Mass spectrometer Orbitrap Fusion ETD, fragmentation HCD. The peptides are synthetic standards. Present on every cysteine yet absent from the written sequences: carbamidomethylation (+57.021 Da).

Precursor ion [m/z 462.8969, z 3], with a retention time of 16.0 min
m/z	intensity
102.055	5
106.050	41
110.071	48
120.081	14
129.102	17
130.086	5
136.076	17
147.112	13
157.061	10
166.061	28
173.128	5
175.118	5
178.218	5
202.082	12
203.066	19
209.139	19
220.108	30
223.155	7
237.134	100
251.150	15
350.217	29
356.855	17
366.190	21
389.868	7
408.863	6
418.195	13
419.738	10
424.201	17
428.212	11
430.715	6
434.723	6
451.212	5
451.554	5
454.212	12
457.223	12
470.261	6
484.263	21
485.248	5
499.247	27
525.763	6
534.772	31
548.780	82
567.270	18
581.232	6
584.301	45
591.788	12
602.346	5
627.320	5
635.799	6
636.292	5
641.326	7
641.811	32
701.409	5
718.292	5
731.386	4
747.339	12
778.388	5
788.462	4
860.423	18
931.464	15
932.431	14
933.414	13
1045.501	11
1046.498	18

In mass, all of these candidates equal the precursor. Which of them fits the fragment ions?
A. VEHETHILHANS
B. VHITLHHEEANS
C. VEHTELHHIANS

Answer: B

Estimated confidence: 0.99
Identified fragments: 237.134 b_2 | 548.780 b_9^2+ | 110.071 imm. H | 584.301 b_10^2+ | 106.050 y_1 | 350.217 b_3 | 484.263 b_8^2+ | 209.139 a_2 | 203.066 y_2-NH3 | 567.270 y_10-NH3^2+ | 251.150 HI internal | 457.223 parent-NH3^3+ | 202.082 y_2-H2O | 419.738 b_7^2+ | 223.155 HI-CO internal | 641.326 b_11^2+ | 635.799 y_11-NH3^2+ | 102.055 imm. E | 701.409 b_6 | 636.292 y_11-NH3^2+ isotope